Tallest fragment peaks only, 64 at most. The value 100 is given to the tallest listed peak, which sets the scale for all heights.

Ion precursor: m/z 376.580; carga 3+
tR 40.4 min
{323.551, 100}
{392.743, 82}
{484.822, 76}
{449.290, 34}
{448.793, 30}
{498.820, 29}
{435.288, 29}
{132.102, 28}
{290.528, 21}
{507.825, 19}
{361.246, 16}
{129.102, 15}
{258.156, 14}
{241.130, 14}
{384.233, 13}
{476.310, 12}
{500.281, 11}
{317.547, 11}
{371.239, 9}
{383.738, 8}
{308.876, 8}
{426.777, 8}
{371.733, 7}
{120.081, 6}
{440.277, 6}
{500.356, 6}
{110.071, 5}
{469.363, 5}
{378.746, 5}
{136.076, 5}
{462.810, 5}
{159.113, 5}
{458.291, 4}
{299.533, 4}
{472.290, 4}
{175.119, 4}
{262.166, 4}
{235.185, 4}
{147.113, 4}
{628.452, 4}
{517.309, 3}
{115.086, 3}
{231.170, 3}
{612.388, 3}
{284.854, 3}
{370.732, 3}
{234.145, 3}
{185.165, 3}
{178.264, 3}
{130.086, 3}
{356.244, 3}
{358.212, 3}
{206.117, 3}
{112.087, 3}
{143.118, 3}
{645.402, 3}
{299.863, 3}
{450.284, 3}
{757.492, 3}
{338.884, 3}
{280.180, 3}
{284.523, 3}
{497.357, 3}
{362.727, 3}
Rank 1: TRIEKRIVI (confidence 0.99)
Mods: none; Chemical formula: C50H94N16O13; Theoretical neutral mass: 1126.7186 Da; Cleavages seen: 7 of 8; Residues whose order the peaks leave open: T1-R2
Matched peaks: 112.087 is imm R-NH3, 132.102 is y1, 231.170 is y2, 241.130 is b2-NH3, 258.156 is b2, 371.239 is b3, 383.738 is b6-H2O++, 384.233 is b6-NH3++, 392.743 is b6++, 440.277 is b7-H2O++, 449.290 is b7++, 472.290 is a4, 497.357 is int KRIV, 498.820 is b8++, 500.281 is b4, 500.356 is y4, 628.452 is y5, 757.492 is y6

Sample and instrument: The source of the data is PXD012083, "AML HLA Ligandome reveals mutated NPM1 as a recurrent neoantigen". Sample origin: Homo sapiens. The study profiles HLA class I and class II (HLA-DR) ligandomes of primary acute myeloid leukemia tumor samples and two AML cell lines to look for endogenous neoantigens from recurrent shared mutations such as NPM1. Thirteen patient PBMC samples were each measured three times with complementary acquisition methods on an Orbitrap Elite, and the cell lines were measured on a Fusion Lumos. Sample details: clinical group: acute myeloid leukemia; extract: HLA-bound peptides (immunoprecipitation). The experiment did not involve protease digestion of the sample. For these spectra the fragmentation method was HCD.